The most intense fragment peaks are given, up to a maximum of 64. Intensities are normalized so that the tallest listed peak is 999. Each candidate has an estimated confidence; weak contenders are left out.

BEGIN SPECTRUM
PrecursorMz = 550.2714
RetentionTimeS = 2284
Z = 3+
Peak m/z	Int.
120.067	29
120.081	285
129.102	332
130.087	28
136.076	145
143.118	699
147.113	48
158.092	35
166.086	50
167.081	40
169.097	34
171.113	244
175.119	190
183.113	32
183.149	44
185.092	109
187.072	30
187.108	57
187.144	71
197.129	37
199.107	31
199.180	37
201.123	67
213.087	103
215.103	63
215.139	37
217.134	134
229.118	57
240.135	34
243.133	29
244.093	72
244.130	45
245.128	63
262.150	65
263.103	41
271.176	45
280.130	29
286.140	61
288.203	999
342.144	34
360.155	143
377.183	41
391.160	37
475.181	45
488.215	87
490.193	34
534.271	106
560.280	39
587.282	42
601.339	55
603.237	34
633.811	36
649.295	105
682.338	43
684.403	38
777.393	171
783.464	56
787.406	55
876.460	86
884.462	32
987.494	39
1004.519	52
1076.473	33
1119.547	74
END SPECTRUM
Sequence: AVDPFDQVKDMDIR
P(correct): 0.99
PTMs: none
Calculated monoisotopic mass: 1647.7927 Da
Share of listed intensity explained: 74%
Bond coverage: 11 of 13
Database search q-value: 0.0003
Neutral mass: 1647.792 Da
Residues whose order the peaks leave open: A1-V2, M11-D12
Peak labels: {"120.081": "immonium F", "143.118": "a2", "158.092": "y1-NH3", "171.113": "b2", "175.119": "y1", "185.092": "int(DP-CO)", "187.108": "int(VD-CO)", "201.123": "int(DI-CO)", "213.087": "int(DP)", "215.103": "int(VD)", "217.134": "int(PF-CO)", "229.118": "int(DI)", "244.093": "int(DQ)", "244.130": "int(KD)", "245.128": "int(PF)", "263.103": "int(FD)", "271.176": "y2-NH3", "286.140": "b3", "288.203": "y2", "360.155": "int(DPF)", "391.160": "int(FDQ)", "475.181": "int(DPFD)", "488.215": "int(PFDQ)", "490.193": "int(KDMD)", "534.271": "y4", "560.280": "y9++", "587.282": "int(PFDQV)", "633.811": "y10++", "649.295": "y5", "682.338": "y11++", "777.393": "y6", "876.460": "y7", "987.494": "y8-NH3", "1004.519": "y8", "1119.547": "y9"}

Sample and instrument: Live conidia washed in ammonium bicarbonate, shaved with trypsin for 5 min, filtered and dried; secreted proteins purified by C4 SPE and digested. Nano-RSLC C18 reversed-phase, Q Exactive Plus/HF, positive mode, Top10 DDA with HCD. Experimental condition: organism: Alternaria alternata; material: resting conidia. Digestion was done with trypsin.